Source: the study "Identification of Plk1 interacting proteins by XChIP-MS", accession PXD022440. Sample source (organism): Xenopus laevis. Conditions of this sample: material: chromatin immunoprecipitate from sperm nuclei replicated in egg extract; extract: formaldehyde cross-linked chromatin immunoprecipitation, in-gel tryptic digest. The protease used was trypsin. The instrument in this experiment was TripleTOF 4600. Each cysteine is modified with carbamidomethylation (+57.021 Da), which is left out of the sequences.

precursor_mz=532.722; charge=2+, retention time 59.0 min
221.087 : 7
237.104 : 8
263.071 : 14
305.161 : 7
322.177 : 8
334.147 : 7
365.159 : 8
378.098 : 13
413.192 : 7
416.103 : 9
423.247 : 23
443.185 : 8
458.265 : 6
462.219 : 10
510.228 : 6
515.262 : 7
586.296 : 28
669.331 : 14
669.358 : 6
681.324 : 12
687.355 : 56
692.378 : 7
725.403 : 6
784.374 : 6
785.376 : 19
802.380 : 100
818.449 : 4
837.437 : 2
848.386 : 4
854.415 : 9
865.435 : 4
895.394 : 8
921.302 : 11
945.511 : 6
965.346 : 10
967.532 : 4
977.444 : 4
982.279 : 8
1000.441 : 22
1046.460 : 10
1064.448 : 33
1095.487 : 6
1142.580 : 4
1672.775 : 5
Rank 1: DM[+15.9949]DTYTFR
Assignment confidence: 90%
Modifications: oxidation on M2
Explained intensity: 43%
Cleavages seen: 3 of 7
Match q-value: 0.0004
Neutral mass: 1063.429 Da
Explained peaks:
802.380 y6
687.355 y5
586.296 y4
669.331 y5-H2O
263.071 b2
378.098 b3
305.161 y2-NH3
784.374 y6-H2O